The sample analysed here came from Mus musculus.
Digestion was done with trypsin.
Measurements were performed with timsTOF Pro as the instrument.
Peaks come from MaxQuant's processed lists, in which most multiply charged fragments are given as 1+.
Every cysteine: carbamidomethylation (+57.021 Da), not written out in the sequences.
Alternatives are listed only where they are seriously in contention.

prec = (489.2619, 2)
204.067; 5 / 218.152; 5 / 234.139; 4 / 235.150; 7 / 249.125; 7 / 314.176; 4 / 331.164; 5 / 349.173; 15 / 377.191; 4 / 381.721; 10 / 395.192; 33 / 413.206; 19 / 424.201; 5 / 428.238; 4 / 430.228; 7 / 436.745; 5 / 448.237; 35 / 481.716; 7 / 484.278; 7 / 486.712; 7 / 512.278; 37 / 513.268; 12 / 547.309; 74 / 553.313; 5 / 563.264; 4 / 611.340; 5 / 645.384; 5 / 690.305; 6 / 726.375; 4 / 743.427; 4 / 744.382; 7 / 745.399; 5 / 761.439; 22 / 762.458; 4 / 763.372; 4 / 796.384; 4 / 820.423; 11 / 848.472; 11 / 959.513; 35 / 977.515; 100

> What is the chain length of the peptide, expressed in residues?
It has 8 residues.

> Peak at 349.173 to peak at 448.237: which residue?
Delta = 99.064; match: valine (V) (residue mass 99.068).

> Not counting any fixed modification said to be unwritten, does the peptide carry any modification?
Yes, report hydroxyisobutyrylation on K3.

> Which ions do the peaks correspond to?
ion	m/z
y3-18	331.164
y3	349.173
b3-18	413.206
y4-18	430.228
y4	448.237
b4-18	512.278
y5	547.309
b5-18	611.340
b6-18	726.375
y6-18	743.427
b6	744.382
y6	761.439
y7	848.472
p	977.515

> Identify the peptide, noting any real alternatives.
ESK[hydroxyisobutyryl]VVDSK
Estimated confidence: 0.90

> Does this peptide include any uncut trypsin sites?
None present.

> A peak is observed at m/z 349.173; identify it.
The peak at m/z 349.173 is the ion y3, which here means the last 3 residues (DSK), charge 1+.

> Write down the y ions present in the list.
y3, y4, y5, y6 and y7.